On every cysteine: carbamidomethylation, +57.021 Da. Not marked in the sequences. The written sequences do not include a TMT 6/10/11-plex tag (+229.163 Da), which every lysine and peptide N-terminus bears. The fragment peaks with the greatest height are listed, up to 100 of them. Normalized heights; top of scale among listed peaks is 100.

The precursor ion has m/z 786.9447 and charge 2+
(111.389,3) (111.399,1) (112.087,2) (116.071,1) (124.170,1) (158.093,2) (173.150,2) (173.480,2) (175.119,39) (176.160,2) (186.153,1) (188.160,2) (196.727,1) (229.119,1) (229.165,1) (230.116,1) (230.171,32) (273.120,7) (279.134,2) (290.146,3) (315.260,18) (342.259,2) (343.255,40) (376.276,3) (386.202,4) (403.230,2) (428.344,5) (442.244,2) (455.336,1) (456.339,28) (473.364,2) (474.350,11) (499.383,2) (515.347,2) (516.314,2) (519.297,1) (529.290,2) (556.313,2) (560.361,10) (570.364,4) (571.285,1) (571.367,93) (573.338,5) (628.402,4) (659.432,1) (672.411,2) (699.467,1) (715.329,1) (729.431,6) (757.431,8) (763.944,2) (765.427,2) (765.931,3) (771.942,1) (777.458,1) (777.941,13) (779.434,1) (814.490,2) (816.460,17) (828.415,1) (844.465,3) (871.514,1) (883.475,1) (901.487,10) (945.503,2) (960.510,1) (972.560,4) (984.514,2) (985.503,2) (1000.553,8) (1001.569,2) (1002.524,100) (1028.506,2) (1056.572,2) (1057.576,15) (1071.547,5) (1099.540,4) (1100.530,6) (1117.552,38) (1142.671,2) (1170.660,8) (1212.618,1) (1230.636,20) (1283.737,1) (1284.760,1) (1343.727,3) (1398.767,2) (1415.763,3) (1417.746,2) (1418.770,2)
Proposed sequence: LLN[+0.9840]GESGVGLIDR (0.99)
PTMs: deamidation on N3
Formula: C65[13C]4H118N17[15N]O23
Calculated monoisotopic mass: 1571.8722 Da
Precursor mass error: +1.7 ppm
Explained intensity: 84%
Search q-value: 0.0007
Protein match: 3-oxoacyl-[acyl-carrier-protein] synthase (CHLRE_11g467723v5, A0A2K3D7U3)
Taxon: Chlamydomonas reinhardtii
Explained peaks:
  112.087 Imm-R-NH3
  158.093 y1-NH3
  175.119 y1
  229.119 LN[+0.9840] internal
  230.171 tag ion
  273.120 y2-NH3
  290.146 y2
  315.260 a1
  343.255 b1
  386.202 y3-NH3
  403.230 y3
  428.344 a2
  456.339 b2
  516.314 y4
  556.313 y5-NH3
  571.367 b3
  573.338 y5
  672.411 y6
  729.431 y7
  757.431 b5
  777.941 parent-H2O^2
  816.460 y8
  844.465 b6
  883.475 b7-H2O
  901.487 b7
  945.503 y9
  972.560 a8
  984.514 y10-H2O
  985.503 y10-NH3
  1000.553 b8
  1002.524 y10
  1057.576 b9
  1099.540 y11-H2O
  1100.530 y11-NH3
  1117.552 y11
  1142.671 a10
  1170.660 b10
  1212.618 y12-H2O
  1230.636 y12
  1283.737 b11
  1398.767 b12

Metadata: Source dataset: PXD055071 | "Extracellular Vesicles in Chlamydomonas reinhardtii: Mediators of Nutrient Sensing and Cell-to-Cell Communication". Sample species: Chlamydomonas reinhardtii. Experimental condition: material: extracellular vesicles from culture medium. The peptides result from digestion with trypsin. The fragmentation method was HCD, and the measurements were made on Orbitrap Fusion.